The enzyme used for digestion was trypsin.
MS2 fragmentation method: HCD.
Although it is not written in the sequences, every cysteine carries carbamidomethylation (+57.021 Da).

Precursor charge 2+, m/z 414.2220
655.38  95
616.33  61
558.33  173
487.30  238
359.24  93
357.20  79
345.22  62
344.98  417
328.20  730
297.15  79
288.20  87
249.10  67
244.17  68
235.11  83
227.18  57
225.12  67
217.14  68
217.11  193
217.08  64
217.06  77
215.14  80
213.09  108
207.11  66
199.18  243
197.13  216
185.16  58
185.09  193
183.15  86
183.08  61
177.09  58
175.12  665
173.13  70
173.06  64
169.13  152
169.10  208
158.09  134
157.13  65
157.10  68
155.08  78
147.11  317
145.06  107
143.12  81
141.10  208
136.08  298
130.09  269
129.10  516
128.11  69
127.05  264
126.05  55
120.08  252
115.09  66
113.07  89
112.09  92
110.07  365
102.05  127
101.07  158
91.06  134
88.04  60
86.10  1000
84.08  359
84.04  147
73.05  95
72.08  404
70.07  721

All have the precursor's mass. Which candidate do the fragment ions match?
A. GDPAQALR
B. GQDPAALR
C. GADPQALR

A; GDPAQALR. The matched b and y ions number 8 for A, 3 for B and 4 for C.

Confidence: firm
Assignments:
70.07: imm P
84.04: imm Q-NH3
86.10: imm L/I
88.04: imm D
101.07: imm Q
112.09: imm R-NH3
145.06: a2
158.09: y1-NH3
173.06: b2
175.12: y1
288.20: y2
297.15: internal PAQ
328.20: y6++
359.24: y3
487.30: y4
558.33: y5
655.38: y6